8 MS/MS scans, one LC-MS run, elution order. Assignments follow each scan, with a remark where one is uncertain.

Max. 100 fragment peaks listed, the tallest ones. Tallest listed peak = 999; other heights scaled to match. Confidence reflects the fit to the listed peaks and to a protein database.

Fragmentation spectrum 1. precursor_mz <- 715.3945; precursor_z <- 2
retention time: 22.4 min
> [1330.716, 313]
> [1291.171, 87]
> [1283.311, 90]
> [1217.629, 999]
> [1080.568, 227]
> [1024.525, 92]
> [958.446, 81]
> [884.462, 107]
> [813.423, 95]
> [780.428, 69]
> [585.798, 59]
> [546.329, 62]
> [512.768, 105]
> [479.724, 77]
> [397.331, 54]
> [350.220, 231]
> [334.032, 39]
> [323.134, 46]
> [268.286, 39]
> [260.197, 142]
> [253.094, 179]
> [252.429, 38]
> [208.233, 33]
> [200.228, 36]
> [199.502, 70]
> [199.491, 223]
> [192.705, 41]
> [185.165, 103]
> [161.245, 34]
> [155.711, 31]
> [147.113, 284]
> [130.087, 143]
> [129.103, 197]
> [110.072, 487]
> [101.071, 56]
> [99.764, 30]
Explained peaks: y1 147.113; y2 260.197; y5 546.329; y7 780.428; y9 1080.568; y10 1217.629; y11 1330.716; b3 350.220; b6 813.423; b7 884.462; b10++ 585.798; y1-H2O 129.103; y1-NH3 130.087; b9-H2O 1024.525; b9-H2O++ 512.768; a2 185.165; internal HD 253.094; imm. Q 101.071; imm. H 110.072
Proposed sequence: VLHDK(cam)YAGTQIK
Certainty: more likely than not
Also possible: VLHD(cam)KYAGTQIK (less likely)
The site of the modification is ambiguous.

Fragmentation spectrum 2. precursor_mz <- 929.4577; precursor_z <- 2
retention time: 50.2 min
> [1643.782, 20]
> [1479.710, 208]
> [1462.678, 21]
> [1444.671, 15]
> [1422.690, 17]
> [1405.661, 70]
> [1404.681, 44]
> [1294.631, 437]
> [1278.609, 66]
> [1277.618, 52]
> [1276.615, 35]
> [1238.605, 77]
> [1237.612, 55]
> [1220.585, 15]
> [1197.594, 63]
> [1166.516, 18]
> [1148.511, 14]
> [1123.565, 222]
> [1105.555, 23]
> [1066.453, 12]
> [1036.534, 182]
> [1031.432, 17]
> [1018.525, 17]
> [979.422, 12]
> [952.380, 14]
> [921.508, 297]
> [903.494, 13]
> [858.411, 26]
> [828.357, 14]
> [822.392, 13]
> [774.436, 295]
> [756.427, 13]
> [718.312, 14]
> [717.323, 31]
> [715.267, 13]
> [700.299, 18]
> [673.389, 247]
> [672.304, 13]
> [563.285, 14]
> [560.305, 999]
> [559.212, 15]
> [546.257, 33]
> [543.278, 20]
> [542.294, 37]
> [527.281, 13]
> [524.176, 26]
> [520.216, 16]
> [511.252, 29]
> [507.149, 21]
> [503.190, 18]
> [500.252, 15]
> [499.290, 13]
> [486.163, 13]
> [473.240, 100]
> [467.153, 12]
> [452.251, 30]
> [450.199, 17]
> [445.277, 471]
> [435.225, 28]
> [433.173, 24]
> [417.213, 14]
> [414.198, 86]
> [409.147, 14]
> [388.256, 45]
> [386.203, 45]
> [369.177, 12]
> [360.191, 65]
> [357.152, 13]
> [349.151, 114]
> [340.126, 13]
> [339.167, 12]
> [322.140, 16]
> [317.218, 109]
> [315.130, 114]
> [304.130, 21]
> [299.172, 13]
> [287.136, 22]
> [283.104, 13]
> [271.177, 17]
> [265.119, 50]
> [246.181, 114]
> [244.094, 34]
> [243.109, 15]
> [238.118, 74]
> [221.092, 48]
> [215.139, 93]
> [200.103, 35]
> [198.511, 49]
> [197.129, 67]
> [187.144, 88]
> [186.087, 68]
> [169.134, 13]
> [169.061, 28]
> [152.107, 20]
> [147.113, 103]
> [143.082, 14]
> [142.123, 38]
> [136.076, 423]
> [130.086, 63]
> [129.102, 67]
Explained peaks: y1 147.113; y2 246.181; y3 317.218; y4 388.256; y5 445.277; y6 560.305; y7 673.389; y8 774.436; y9 921.508; y10 1036.534; y11 1123.565; y12 1237.612; y13 1294.631; y14 1422.690; y15 1479.710; b2 215.139; b4 435.225; b5 563.285; y1-H2O 129.102; y1-NH3 130.086; y6-NH3 543.278; y8-H2O 756.427; y9-H2O 903.494; y9-H2O++ 452.251; y10-H2O 1018.525; y11-H2O 1105.555; y12-NH3 1220.585; y13-H2O 1276.615; y14-H2O 1404.681; y14-NH3 1405.661; y15-NH3 1462.678; b2-H2O 197.129; b3-H2O 360.191; b4-H2O 417.213; b5-NH3 546.257; b7-NH3 717.323; b10-NH3 1066.453; b11-H2O 1166.516; a2 187.144; internal AA 143.082; internal GQ 186.087; internal GAA 200.103; internal YG 221.092; internal GQG 243.109; internal N(deam)GA 244.094; internal TY 265.119; internal GAAV 299.172; internal TYG-H2O 304.130; internal N(deam)GAA 315.130; internal TYG 322.140; internal YGQ 349.151; internal GQGN 357.152; internal TYGQ 450.199; imm. Y 136.076; y12 iso1 1238.605; y13-H2O iso1 1277.618
Proposed sequence: LTYGQGNSDFTIN(deam)GAAVK as its M+1 isotope
Certainty: highly likely

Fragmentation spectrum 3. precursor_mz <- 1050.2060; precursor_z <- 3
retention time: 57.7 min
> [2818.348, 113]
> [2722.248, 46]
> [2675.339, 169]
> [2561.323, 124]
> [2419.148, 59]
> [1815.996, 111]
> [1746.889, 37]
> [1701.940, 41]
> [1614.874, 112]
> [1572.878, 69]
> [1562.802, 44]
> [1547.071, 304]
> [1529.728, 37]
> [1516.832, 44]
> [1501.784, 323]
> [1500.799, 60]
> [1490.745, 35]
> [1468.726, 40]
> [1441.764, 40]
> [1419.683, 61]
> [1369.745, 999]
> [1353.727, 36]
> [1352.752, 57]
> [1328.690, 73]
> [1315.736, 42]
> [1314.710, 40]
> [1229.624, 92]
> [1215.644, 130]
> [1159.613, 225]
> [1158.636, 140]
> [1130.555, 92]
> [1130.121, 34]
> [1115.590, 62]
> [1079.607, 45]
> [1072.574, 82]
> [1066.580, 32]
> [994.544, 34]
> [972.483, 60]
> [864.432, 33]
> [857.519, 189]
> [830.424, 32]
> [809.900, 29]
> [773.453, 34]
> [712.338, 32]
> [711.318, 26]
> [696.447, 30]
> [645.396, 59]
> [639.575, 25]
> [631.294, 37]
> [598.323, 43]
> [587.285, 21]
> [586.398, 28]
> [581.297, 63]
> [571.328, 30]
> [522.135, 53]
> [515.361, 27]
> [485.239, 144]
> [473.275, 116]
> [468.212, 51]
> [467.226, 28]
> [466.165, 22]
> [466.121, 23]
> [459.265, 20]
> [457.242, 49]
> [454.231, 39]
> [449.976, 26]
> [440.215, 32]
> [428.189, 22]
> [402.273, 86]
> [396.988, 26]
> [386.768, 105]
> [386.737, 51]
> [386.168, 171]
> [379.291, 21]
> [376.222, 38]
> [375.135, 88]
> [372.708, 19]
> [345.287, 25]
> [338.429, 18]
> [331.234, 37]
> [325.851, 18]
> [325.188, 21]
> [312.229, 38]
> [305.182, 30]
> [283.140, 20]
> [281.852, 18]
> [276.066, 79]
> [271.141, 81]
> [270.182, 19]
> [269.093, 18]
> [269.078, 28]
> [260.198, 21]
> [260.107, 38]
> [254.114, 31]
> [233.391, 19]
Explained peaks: y2 260.198; y3 331.234; y4 402.273; y5 515.361; y6 586.398; y12 1315.736; y15 1572.878; y17 1815.996; y23++ 1215.644; y24 2561.323; b3 312.229; b5 587.285; y26-H2O 2818.348
Proposed sequence: LVVC(cam)DMDGTLLDDKGSITEENKQAIAALK as its M+1 isotope
Certainty: highly likely
Also possible: LVVC(cam)DMDGTLLDDKGSITEEN(deam)KQAIAALK (less likely)
Deamidation and a 13C precursor both add about 1 Da.

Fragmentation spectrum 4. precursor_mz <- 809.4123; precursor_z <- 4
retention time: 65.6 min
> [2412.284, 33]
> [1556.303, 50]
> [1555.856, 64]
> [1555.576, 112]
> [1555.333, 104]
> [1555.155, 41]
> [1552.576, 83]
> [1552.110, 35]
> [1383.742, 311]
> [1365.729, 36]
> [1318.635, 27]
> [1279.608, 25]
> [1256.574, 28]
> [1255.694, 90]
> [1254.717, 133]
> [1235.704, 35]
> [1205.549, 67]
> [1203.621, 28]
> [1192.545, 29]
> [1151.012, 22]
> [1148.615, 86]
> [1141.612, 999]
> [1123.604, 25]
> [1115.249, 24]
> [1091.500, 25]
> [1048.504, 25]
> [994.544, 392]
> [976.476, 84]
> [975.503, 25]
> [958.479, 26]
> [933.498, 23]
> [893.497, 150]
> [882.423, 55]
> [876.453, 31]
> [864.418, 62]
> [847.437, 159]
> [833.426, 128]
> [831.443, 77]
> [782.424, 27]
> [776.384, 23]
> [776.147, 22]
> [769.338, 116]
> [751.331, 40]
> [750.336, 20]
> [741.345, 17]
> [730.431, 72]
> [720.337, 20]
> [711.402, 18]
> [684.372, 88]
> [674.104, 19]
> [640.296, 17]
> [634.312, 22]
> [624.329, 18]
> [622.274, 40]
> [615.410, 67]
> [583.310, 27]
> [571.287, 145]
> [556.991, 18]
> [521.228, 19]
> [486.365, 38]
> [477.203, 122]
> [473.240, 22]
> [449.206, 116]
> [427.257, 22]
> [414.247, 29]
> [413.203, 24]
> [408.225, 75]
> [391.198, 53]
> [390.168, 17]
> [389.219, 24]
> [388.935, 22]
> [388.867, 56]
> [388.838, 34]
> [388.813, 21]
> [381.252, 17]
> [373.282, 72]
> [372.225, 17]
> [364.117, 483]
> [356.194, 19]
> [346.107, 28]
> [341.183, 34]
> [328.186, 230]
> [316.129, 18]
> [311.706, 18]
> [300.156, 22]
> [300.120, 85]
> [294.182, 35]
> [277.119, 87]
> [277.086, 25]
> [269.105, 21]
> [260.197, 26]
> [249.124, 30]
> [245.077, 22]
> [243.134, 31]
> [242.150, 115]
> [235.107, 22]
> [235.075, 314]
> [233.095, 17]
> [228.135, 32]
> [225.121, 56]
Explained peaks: y2 294.182; y3 408.225; y4 571.287; y5 684.372; y6 847.437; y7 976.476; y8 1091.500; y9 1205.549; y10 1318.635; b2 242.150; b3 389.219; y3-NH3 391.198; y7-H2O 958.479; b2-NH3 225.121
Proposed sequence: LQFEYPDKIEKPLSVQ(deam)INDEYLYNFK
Certainty: more likely than not
Also possible: LQFEYPDKIEKPLSVQINDEYLYNFK as its M+1 isotope (less likely)
Deamidation and a 13C precursor both add about 1 Da.

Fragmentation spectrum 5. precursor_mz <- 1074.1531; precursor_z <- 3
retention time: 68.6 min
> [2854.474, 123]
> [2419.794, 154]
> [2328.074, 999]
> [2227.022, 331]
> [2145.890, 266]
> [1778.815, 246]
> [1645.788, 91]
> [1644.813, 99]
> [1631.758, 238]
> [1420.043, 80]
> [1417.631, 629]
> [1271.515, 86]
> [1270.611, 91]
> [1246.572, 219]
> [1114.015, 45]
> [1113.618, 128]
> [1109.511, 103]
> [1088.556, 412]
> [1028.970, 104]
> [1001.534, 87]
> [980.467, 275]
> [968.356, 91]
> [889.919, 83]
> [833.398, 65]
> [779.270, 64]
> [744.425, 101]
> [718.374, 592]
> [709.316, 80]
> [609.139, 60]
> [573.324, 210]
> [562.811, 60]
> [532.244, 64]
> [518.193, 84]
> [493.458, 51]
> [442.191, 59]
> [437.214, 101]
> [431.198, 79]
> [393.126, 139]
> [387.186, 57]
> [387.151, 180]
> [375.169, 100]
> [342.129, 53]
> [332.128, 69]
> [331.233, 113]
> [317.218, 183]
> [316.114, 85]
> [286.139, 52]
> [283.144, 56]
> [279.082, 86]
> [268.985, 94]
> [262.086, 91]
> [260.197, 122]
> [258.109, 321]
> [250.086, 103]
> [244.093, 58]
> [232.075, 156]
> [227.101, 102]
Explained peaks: y2 260.197; y3 317.218; y7 718.374; y8 833.398; y9 980.467; y10 1109.511; y11 1246.572; y13 1417.631; y13++ 709.316; y15 1631.758; y16 1778.815; y16++ 889.919; y18++ 1028.970; y20 2227.022; y20++ 1114.015; y21 2328.074; b3 258.109; b4 387.151; b5 518.193; b7 779.270; internal NE 244.093; internal M(ox)N 262.086; internal MM(ox) 279.082; internal GID 286.139; internal DAE 316.114; internal AEM 332.128; internal M(ox)NI 375.169; internal TGID 387.186; internal MM(ox)N 393.126
Proposed sequence: ADAEMM(ox)NITGIDYFTLGNHEFDTGNEGLK as its M+1 isotope
Certainty: highly likely

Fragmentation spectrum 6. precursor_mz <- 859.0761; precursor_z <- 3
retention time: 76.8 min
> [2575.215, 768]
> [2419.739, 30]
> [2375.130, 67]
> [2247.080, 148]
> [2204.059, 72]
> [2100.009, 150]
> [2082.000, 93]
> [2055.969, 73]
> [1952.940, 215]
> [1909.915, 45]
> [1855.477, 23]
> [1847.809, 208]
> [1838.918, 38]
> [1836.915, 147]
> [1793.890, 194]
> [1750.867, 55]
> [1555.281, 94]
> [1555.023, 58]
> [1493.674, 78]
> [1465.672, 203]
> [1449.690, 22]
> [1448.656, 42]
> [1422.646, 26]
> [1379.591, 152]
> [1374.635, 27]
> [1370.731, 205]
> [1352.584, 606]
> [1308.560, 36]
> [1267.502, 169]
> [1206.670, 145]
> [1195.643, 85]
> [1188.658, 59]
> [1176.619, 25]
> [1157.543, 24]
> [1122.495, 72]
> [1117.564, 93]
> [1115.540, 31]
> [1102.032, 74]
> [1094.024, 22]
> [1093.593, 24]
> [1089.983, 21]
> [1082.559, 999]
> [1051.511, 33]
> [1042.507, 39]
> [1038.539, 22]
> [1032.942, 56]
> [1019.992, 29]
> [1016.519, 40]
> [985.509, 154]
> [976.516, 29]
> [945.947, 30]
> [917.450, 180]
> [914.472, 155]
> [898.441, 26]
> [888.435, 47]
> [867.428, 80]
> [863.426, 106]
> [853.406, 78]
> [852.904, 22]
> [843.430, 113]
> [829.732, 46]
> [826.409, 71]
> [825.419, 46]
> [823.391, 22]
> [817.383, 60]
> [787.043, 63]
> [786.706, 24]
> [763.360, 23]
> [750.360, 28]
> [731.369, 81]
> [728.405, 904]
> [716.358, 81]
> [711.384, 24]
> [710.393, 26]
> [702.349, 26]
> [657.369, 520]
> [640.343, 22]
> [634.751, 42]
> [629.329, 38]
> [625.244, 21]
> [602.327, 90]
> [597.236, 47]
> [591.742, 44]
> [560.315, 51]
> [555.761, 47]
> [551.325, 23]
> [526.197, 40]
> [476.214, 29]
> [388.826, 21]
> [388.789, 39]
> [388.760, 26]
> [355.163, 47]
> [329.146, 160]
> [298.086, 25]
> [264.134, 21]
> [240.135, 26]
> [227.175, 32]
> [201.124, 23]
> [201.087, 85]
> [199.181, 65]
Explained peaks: no assignments
Proposed sequence: no peptide assigned

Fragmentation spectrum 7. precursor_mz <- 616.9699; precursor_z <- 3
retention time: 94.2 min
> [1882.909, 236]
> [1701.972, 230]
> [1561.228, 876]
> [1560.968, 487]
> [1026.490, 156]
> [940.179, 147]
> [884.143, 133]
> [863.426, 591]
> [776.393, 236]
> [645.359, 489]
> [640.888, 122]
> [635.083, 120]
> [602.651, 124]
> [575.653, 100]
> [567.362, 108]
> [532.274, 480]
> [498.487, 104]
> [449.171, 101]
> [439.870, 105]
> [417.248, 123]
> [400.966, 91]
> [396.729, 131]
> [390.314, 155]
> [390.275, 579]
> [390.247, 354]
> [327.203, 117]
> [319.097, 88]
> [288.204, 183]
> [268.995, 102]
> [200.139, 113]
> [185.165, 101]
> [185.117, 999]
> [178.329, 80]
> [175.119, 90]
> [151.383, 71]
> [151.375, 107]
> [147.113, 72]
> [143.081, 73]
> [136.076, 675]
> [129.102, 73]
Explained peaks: y1 175.119; y2 288.204; y3 417.248; y4 532.274; y5 645.359; y6 776.393; y7 863.426; y8 1026.490; imm. Y 136.076
Proposed sequence: LEGFDIFYSMLDEIR as its M+1 isotope
Certainty: almost certain

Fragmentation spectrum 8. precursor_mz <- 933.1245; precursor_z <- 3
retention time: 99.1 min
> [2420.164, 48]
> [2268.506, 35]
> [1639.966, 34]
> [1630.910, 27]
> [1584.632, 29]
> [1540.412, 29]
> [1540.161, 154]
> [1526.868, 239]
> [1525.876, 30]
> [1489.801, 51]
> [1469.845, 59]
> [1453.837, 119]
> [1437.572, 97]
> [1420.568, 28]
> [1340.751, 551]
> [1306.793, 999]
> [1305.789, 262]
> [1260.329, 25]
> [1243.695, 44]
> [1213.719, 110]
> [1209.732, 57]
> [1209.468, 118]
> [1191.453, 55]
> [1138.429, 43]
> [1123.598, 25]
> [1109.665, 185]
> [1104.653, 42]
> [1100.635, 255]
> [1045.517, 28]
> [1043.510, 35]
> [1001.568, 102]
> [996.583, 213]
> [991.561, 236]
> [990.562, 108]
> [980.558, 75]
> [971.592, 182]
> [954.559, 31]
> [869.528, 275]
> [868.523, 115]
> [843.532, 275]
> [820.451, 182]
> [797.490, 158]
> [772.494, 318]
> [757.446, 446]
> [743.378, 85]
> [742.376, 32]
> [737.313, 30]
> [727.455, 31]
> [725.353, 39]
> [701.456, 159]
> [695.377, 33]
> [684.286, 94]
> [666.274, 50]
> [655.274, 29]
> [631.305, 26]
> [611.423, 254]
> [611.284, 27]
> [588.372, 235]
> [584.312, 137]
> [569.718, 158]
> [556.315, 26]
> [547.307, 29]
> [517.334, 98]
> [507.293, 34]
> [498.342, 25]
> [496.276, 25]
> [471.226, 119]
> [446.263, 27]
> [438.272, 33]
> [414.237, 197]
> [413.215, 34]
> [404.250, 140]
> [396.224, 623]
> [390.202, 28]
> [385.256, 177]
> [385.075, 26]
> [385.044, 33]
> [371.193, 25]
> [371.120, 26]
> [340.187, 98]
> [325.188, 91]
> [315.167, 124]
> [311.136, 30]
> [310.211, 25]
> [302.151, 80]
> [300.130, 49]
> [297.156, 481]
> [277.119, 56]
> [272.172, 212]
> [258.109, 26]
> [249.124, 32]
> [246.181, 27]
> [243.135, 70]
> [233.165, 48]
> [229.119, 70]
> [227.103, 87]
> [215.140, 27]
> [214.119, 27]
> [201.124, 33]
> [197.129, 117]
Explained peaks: y2 246.181; y4 404.250; y5 517.334; y6 588.372; y7 701.456; y8 772.494; y9 843.532; y10 971.592; y11 1100.635; y12 1213.719; b2 277.119; b11 1138.429; b12 1209.468; b14 1437.572; b15 1584.632; y10-NH3 954.559; b12-H2O 1191.453; a2 249.124; internal LEQ 371.193; internal EFL 390.202
Proposed sequence: FEN(deam)GTSDNSNAAVEFLEQAAIALSAVK
Certainty: about even
Also possible: FENGTSDN(deam)SNAAVEFLEQAAIALSAVK (less likely); FENGTSDNSN(deam)AAVEFLEQAAIALSAVK (less likely)
The site of the modification is ambiguous.

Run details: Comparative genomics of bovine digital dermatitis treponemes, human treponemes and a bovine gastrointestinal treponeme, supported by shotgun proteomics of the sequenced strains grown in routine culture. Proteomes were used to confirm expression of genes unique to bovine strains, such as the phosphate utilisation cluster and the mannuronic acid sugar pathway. Recorded for this sample: organism: Treponema phagedenis; material: cell pellet. Digestion: trypsin. The experiment used Q Exactive as its mass spectrometer.